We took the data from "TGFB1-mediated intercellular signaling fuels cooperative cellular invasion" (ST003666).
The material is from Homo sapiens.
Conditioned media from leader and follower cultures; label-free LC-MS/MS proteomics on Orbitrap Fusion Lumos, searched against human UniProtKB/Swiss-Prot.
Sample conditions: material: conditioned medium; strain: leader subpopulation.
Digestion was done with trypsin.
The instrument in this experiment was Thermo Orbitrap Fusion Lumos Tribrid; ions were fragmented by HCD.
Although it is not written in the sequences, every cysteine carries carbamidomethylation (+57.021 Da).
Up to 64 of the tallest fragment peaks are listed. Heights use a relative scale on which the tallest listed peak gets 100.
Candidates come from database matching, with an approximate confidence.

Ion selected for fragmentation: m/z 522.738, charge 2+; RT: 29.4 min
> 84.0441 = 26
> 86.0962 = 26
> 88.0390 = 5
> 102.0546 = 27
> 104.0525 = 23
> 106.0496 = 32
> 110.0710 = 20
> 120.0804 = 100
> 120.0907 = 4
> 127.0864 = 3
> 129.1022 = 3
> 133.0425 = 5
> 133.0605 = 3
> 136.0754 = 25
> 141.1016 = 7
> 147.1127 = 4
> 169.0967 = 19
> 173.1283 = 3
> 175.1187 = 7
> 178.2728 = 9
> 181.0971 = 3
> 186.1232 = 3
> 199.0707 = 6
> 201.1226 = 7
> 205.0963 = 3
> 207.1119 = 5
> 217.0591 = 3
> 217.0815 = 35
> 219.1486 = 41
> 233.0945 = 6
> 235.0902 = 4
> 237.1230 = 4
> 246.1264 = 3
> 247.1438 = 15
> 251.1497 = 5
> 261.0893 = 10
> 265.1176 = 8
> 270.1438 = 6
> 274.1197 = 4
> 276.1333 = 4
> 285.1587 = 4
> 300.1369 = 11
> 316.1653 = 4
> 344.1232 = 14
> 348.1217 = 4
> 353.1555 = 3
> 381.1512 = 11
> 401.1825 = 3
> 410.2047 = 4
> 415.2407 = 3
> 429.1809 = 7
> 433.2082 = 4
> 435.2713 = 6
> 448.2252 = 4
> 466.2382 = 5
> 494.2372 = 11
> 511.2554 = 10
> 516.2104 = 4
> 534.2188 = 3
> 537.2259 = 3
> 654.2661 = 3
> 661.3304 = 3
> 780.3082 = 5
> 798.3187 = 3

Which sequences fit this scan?
FVYTPAMES (fairly confident, 95%)

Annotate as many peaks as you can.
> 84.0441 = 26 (E-H2O immonium)
> 86.0962 = 26 (?)
> 88.0390 = 5 (y1-H2O)
> 102.0546 = 27 (E immonium)
> 104.0525 = 23 (M immonium)
> 106.0496 = 32 (y1)
> 110.0710 = 20 (?)
> 120.0804 = 100 (F immonium)
> 120.0907 = 4 (?)
> 127.0864 = 3 (?)
> 129.1022 = 3 (?)
> 133.0425 = 5 (?)
> 133.0605 = 3 (?)
> 136.0754 = 25 (Y immonium)
> 141.1016 = 7 (int. PA-CO)
> 147.1127 = 4 (?)
> 169.0967 = 19 (int. PA)
> 173.1283 = 3 (?)
> 175.1187 = 7 (?)
> 178.2728 = 9 (?)
> 181.0971 = 3 (?)
> 186.1232 = 3 (?)
> 199.0707 = 6 (?)
> 201.1226 = 7 (?)
> 205.0963 = 3 (?)
> 207.1119 = 5 (?)
> 217.0591 = 3 (?)
> 217.0815 = 35 (y2-H2O)
> 219.1486 = 41 (a2)
> 233.0945 = 6 (int. ME-CO)
> 235.0902 = 4 (y2)
> 237.1230 = 4 (int. YT-CO)
> 246.1264 = 3 (?)
> 247.1438 = 15 (b2)
> 251.1497 = 5 (?)
> 261.0893 = 10 (int. ME)
> 265.1176 = 8 (int. YT)
> 270.1438 = 6 (int. TPA)
> 274.1197 = 4 (?)
> 276.1333 = 4 (?)
> 285.1587 = 4 (?)
> 300.1369 = 11 (int. PAM)
> 316.1653 = 4 (?)
> 344.1232 = 14 (?)
> 348.1217 = 4 (y3-H2O)
> 353.1555 = 3 (?)
> 381.1512 = 11 (?)
> 401.1825 = 3 (int. TPAM)
> 410.2047 = 4 (b3)
> 415.2407 = 3 (?)
> 429.1809 = 7 (int. PAME)
> 433.2082 = 4 (int. YTPA)
> 435.2713 = 6 (?)
> 448.2252 = 4 (?)
> 466.2382 = 5 (?)
> 494.2372 = 11 (?)
> 511.2554 = 10 (b4)
> 516.2104 = 4 (y5-H2O)
> 534.2188 = 3 (y5)
> 537.2259 = 3 (?)
> 654.2661 = 3 (?)
> 661.3304 = 3 (b6-H2O)
> 780.3082 = 5 (y7-H2O)
> 798.3187 = 3 (y7)

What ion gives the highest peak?
m/z 120.0804 represents F immonium, namely the immonium ion of phenylalanine.

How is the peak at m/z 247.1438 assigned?
The ion b2 accounts for m/z 247.1438: the first 2 residues (FV), charge 1+.